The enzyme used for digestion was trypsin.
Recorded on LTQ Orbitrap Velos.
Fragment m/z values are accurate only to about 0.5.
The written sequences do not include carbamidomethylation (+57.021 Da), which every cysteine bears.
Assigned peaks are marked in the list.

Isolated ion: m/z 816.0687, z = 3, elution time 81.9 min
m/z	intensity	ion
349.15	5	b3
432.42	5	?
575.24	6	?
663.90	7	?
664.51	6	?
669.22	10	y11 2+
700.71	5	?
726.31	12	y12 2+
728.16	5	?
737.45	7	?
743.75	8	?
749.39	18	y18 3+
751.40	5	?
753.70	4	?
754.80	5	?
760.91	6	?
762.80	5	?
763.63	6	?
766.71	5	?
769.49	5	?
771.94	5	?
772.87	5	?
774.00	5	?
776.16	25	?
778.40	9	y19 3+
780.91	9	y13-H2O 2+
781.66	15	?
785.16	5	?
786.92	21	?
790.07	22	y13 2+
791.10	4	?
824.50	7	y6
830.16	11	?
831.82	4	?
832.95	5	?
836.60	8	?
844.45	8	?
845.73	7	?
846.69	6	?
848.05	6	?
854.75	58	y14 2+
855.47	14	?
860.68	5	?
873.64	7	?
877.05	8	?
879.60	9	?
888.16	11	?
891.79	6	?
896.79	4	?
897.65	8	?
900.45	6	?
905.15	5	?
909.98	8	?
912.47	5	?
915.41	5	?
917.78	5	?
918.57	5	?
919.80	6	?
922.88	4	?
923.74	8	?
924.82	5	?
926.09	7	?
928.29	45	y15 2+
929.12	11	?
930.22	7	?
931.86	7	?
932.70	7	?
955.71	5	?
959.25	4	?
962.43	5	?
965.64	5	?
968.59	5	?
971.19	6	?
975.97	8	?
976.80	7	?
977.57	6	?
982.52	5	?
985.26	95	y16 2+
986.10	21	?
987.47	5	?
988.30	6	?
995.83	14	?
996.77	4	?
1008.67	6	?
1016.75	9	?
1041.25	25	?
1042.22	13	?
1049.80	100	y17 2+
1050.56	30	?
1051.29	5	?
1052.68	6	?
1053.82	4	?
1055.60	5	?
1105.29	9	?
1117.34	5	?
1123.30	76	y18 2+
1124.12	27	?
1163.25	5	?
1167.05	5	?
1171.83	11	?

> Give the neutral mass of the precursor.
The neutral mass is 2445.184 Da, from (m/z − 1.00728) × 3.

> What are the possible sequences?
NSFENFEQLSTILVYNDREK
Chance of being right: 0.99
Could also be: none close

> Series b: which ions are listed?
b3.